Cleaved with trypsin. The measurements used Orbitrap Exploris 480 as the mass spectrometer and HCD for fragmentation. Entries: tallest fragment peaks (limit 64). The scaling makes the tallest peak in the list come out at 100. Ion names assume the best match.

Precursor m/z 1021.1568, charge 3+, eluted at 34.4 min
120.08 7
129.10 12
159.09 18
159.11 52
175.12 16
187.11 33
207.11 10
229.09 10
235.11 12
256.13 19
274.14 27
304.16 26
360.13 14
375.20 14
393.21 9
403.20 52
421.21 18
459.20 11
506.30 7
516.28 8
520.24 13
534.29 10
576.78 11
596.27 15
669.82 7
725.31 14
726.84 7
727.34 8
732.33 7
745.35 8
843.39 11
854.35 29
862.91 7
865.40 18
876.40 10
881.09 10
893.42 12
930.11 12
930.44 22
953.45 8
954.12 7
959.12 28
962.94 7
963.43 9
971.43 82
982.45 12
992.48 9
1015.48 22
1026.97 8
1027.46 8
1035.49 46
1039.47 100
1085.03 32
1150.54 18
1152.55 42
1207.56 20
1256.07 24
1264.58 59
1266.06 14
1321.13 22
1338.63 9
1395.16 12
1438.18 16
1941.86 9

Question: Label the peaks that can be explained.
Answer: 175.12 y1, 304.16 y2, 596.27 y4, 725.31 y5, 854.35 y6, 982.45 y7, 1039.47 y8, 520.24 y8(2+), 1152.55 y9, 576.78 y9(2+), 1338.63 y10, 669.82 y10(2+), 726.84 y11(2+), 865.40 y13(2+), 1941.86 y15, 971.43 y15(2+), 1035.49 y16(2+), 1085.03 y17(2+), 1150.54 y18(2+), 1207.56 y19(2+), 1264.58 y20(2+), 1321.13 y21(2+), 930.11 y22(3+), 1438.18 y23(2+), 959.12 y23(3+), 187.11 b2, 274.14 b3, 421.21 b4, 534.29 b5, 893.42 b8, 992.48 b9, 1026.97 y16-17(2+), 1256.07 y20-17(2+), 256.13 b3-18, 403.20 b4-18, 516.28 b5-18, 745.35 b7-17, 159.11 a2, 393.21 a4, 506.30 a5, 1015.48 precursor-17(3+), 207.11 internal SF-28, 229.09 internal NN, 235.11 internal SF, 360.13 internal NNM, 375.20 internal FIN, 459.20 internal NNMV, 120.08 imm. F, 159.09 imm. W, 727.34 y11(2+)+i, 930.44 y22(3+)+i

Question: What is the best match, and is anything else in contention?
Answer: SVSFINNMVKPDYNNWIGKEEYEER
Reliability: very strong
Other candidates: none